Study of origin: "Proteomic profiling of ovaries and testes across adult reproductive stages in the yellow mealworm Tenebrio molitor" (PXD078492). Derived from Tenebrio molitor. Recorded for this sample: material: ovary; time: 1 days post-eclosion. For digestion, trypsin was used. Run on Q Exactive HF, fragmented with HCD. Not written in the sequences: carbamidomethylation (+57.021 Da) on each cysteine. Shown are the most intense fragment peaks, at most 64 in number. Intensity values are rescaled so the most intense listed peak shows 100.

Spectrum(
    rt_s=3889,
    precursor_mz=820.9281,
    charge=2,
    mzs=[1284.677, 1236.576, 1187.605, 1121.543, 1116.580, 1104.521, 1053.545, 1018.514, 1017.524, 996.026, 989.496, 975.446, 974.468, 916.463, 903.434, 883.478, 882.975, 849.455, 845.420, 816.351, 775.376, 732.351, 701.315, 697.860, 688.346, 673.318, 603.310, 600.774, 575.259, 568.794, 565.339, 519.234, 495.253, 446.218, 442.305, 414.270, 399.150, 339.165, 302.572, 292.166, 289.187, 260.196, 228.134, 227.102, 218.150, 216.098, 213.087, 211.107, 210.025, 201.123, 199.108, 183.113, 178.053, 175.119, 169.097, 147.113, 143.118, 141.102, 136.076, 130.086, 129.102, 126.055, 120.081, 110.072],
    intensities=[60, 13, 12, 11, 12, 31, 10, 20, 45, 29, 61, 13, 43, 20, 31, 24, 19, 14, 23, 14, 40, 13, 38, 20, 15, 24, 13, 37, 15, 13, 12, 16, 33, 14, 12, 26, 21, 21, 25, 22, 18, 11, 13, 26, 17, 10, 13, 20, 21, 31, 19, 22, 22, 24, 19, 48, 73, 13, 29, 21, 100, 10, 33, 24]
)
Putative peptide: EVQPAVTALEQEQAK
Match probability: 99%
Also possible: n/a
Theoretical neutral mass: 1639.8417 Da; Share of listed intensity explained: 30%; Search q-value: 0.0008; Measured neutral mass: 1639.842 Da; Order not fixed by the main ion series: E1-Q3, Q11-Q13
Fragment matches: [(129.10, "y1-H2O"), (130.09, "y1-NH3"), (147.11, "y1"), (201.12, "a2"), (211.11, "b2-H2O"), (218.15, "y2"), (339.17, "b3-H2O"), (603.31, "y5"), (697.86, "y13-H2O(2+)"), (732.35, "y6"), (845.42, "y7"), (916.46, "y8"), (1017.52, "y9"), (1116.58, "y10"), (1187.61, "y11"), (1284.68, "y12")]